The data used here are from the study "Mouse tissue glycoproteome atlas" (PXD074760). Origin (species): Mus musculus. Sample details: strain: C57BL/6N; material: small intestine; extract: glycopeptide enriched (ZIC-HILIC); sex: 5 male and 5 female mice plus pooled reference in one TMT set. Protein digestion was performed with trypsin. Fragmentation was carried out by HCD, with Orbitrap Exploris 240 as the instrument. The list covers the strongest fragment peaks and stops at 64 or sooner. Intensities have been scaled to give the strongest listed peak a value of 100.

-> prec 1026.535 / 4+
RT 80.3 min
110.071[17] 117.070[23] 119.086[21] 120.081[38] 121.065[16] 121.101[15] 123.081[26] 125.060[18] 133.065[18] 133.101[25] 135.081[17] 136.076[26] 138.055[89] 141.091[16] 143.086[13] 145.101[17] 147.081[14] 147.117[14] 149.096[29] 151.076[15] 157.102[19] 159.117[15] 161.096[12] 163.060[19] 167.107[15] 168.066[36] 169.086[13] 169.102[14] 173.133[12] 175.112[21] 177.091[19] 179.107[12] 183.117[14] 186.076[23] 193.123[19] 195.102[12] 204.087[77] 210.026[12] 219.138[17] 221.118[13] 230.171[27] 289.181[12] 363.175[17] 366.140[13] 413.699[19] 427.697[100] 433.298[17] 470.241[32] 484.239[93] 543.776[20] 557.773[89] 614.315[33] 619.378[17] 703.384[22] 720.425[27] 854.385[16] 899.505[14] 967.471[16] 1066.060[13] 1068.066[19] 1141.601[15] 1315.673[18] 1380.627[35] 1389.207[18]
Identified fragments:
y11 1380.63
y16²⁺ 1068.07
y17²⁺ 1141.60
y20²⁺ 1315.67
y21²⁺ 1389.21
b5²⁺ 363.18
b6 854.39
b6²⁺ 427.70
b7 967.47
b7²⁺ 484.24
b8²⁺ 557.77
b9²⁺ 614.32
immonium H 110.07
immonium F 120.08
immonium Y 136.08
cleaved tag 230.17
ID: [TMT6plex]-ADHGDEIFLVFGYQFGNIK[TMT6plex]LPYTEEEEQLSR
Match confidence: very likely, 90%
Mods: a TMT 6/10/11-plex tag on the N-terminus and a TMT 6/10/11-plex tag on K19; Share of listed intensity explained: 37%; Cleavages seen: 10 of 30; Protein: Pyrethroid hydrolase Ces2e (Ces2e, Q8BK48); Measured neutral mass: 4102.111 Da